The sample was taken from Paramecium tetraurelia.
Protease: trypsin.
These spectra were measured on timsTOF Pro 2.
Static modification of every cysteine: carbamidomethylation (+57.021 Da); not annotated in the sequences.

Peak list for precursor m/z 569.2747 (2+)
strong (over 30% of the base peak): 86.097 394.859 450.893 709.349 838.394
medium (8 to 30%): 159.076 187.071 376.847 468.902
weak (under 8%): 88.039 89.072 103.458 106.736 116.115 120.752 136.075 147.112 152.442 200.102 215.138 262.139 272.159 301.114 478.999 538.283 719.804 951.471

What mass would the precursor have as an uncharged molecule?
Neutral mass: 1136.535 Da; formula: (m/z − 1.00728) × 2.

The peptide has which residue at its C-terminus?
K, lysine.

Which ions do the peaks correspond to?
y1	147.112
y2	262.139
y4	538.283
y6	709.349
y7	838.394
y8	951.471
b2	187.071
a1	88.039
a2	159.076
a3	272.159
EGN internal	301.114
L/I immonium	86.097
Y immonium	136.075

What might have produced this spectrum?
- DAIEGNYIDK 99%

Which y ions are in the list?
y1, y2, y4, y6, y7 and y8.

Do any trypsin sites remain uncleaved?
Zero.

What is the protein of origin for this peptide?
Small ribosomal subunit protein uS17 N-terminal domain-containing protein (GSPATT00032470001, A0BVQ1), residues 76 to 85; number of other genes with the same peptide: 1.